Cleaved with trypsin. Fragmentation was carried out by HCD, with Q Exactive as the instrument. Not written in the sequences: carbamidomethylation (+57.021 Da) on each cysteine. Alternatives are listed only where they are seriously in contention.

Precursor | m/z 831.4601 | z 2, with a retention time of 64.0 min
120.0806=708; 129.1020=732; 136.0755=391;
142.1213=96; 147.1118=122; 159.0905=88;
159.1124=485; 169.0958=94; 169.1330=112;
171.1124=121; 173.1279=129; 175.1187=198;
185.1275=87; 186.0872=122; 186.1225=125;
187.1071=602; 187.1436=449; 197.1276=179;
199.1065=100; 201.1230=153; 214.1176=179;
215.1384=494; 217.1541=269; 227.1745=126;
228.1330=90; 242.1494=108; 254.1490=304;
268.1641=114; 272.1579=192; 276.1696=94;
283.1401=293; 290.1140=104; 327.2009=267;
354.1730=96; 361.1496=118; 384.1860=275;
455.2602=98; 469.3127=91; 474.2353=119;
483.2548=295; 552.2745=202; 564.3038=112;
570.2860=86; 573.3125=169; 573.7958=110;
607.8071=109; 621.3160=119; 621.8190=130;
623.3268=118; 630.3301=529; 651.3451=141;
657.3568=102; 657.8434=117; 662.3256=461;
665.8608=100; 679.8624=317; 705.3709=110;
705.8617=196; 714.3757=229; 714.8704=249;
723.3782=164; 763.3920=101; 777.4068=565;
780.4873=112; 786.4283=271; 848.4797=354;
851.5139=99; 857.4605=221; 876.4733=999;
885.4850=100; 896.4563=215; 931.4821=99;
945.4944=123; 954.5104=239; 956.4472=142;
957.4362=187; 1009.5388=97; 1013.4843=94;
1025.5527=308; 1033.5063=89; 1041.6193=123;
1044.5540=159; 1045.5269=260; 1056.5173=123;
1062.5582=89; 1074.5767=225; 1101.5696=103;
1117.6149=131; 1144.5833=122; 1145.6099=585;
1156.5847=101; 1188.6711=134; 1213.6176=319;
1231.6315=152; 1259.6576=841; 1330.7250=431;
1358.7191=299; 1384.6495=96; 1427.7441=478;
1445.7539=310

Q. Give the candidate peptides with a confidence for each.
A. LTGMAFRVPTANVSVV, 0.99

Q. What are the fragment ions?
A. 217.1541 is y2+, 786.4283 is y8+, 1041.6193 is y10+, 1188.6711 is y11+, 215.1384 is b2+, 272.1579 is b3+, 474.2353 is b5+, 777.4068 is b7+, 876.4733 is b8+, 1074.5767 is b10+, 1145.6099 is b11+, 573.3125 is b11++, 1259.6576 is b12+, 630.3301 is b12++, 1358.7191 is b13+, 679.8624 is b13++, 1445.7539 is b14+, 723.3782 is b14++, 197.1276 is b2-H2O+, 254.1490 is b3-H2O+, 564.3038 is b11-H2O++, 621.8190 is b12-NH3++, 1427.7441 is b14-H2O+, 714.3757 is b14-H2O++, 714.8704 is b14-NH3++, 187.1436 is a2+, 848.4797 is a8+, 1117.6149 is a11+, 1330.7250 is a13+, 159.1124 is int VS-CO, 169.0958 is int VS-H2O, 171.1124 is int PT-CO, 186.0872 is int AN, 186.1225 is int NV-CO, 187.1071 is int VS, 199.1065 is int PT, 214.1176 is int NV, 290.1140 is int TGM, 384.1860 is int PTAN, 483.2548 is int PTANV, 570.2860 is int PTANVS, 120.0806 is imm F

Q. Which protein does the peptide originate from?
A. Glyceraldehyde-3-phosphate dehydrogenase (GAPDH, P04406), residues 228 to 243.